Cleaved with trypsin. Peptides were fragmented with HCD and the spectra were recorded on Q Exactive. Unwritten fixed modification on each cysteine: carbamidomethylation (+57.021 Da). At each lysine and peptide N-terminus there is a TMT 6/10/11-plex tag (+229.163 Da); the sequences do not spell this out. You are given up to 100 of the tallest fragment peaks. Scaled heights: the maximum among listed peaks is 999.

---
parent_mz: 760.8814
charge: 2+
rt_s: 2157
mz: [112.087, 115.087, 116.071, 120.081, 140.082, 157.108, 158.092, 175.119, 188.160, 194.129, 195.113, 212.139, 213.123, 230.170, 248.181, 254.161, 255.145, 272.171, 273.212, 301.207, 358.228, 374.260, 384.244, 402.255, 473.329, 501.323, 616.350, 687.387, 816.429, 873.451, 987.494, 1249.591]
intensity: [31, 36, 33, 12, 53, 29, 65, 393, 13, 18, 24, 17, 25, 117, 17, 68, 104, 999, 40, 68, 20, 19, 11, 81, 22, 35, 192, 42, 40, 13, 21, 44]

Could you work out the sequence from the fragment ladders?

The precursor's neutral mass is 1519.748 Da, given m/z 760.8814 and charge 2+.

Reading from the N-terminal end, the b series starts at a proton (1.007):
b1 301.207: +300.200 = A with the terminal +229.16
b2 402.255: +101.048 = T
b3 501.323: +99.068 = V
b4 616.350: +115.027 = D
b5 687.387: +71.037 = A
b6 816.429: +129.042 = E
b7 873.451: +57.022 = G
b8 987.494: +114.043 = N
b10 1249.591: +262.097 = tentatively D + F, or M + M, order unknown
Step from the final b ion to the whole peptide (MH+ - H2O): 253.15 = tentatively P + R, order unknown

Reading, N- to C-terminus: ATVDAEGN<gap 262.097><gap 253.15> (unresolved stretches are given as masses).

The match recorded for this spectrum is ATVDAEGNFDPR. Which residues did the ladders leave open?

FD accounts for the 262.097 gap (calc. 262.095).
PR accounts for the 253.15 gap (calc. 253.154).
The whole peptide comes to 1519.747 Da, against 1519.748 measured.

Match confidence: confident, 99%
Peaks accounted for:
mz,ion
112.09,immonium R-NH3
120.08,immonium F
157.11,y1-H2O
158.09,y1-NH3
175.12,y1
230.17,cleaved tag
254.16,y2-H2O
255.15,y2-NH3
272.17,y2
273.21,a1
301.21,b1
374.26,a2
384.24,b2-H2O
402.26,b2
473.33,a3
501.32,b3
616.35,b4
687.39,b5
816.43,b6
873.45,b7
987.49,b8
1249.59,b10